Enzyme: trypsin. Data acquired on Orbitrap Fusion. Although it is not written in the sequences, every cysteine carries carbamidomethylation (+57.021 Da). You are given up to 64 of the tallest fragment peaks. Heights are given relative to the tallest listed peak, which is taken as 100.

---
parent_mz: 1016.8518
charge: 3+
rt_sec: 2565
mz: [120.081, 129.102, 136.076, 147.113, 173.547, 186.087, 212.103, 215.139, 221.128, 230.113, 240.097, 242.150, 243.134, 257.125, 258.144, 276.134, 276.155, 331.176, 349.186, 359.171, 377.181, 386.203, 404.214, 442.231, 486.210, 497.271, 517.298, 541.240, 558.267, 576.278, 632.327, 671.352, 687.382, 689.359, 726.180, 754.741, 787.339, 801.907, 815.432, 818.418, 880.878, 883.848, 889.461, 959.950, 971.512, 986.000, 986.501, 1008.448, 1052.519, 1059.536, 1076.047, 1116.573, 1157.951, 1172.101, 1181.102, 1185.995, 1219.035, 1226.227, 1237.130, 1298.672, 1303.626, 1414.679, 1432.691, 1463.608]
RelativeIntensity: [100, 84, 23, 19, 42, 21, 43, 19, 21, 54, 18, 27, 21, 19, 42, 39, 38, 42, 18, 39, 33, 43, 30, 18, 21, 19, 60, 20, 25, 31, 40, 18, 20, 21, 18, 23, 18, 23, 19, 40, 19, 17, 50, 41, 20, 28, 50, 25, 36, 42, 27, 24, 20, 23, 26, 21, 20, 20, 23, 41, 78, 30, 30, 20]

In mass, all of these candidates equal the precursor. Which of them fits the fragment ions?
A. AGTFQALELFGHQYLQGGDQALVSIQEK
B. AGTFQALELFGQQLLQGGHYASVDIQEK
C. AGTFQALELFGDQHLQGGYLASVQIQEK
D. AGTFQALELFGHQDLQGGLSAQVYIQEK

The answer is AGTFQALELFGQQLLQGGHYASVDIQEK, option B.

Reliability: 99%
Peak labels:
120.081 → imm F
129.102 → y1-H2O
136.076 → imm Y
147.113 → y1
186.087 → int. GQ
212.103 → b3-H2O
215.139 → int. LE-CO
230.113 → b3
242.150 → int. QL
243.134 → int. LE
257.125 → int. QQ
258.144 → y2-H2O
276.134 → int. FQ
276.155 → y2
349.186 → a4
359.171 → b4-H2O
377.181 → b4
386.203 → y3-H2O
404.214 → y3
442.231 → int. QALE
517.298 → y4
558.267 → b6-H2O
576.278 → b6
632.327 → y5
671.352 → b7-H2O
689.359 → b7
889.461 → y8
986.000 → y18^2
986.501 → y18^2 13C
1052.519 → y9
1059.536 → y19^2
1237.130 → y22^2
1303.626 → y12